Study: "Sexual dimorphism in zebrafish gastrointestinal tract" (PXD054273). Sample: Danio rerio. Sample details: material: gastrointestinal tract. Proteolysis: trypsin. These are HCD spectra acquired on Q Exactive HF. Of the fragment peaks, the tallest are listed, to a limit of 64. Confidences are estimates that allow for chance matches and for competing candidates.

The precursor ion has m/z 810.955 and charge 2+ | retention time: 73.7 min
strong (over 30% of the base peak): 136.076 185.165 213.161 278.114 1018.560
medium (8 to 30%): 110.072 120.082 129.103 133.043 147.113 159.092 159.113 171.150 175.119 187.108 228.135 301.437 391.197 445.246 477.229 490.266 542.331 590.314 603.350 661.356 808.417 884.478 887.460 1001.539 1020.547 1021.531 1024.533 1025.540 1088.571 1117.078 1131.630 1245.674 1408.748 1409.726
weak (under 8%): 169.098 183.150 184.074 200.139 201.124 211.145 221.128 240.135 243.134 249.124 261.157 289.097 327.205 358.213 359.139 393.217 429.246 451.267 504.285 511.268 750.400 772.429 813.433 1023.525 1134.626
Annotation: 147.11 (y1 +K) | 477.23 (y4 +TND) | 590.31 (y5 +L) | 661.36 (y6 +A) | 808.42 (y7 +F) | 1018.56 (y9 +PL) | 1131.63 (y10 +L) | 1245.67 (y11 +N) | 1408.75 (y12 +Y) | 213.16 (b2 +VL) | 490.27 (b4 +YN) | 603.35 (b5 +L) | 129.10 (y1-H2O) | 1001.54 (y9-NH3) | 358.21 (b3-H2O) | 185.17 (a2) | 183.15 (LP-CO internal) | 200.14 (NL-CO internal) | 211.15 (LP internal) | 228.14 (NL internal) | 261.16 (LF internal) | 278.11 (YN internal) | 391.20 (LYN internal) | 504.29 (LYNL internal) | 542.33 (PLFAL internal) | 120.08 (imm F) | 136.08 (imm Y)
Leading candidate: VLYNLPLFALTNDK [99%]
Mods: none | Elemental formula: C77H121N17O21 | Species: Danio rerio | Observed mass: 1619.895 Da | Order not shown by the fragments: V1-L2, P6-L7, T11-D13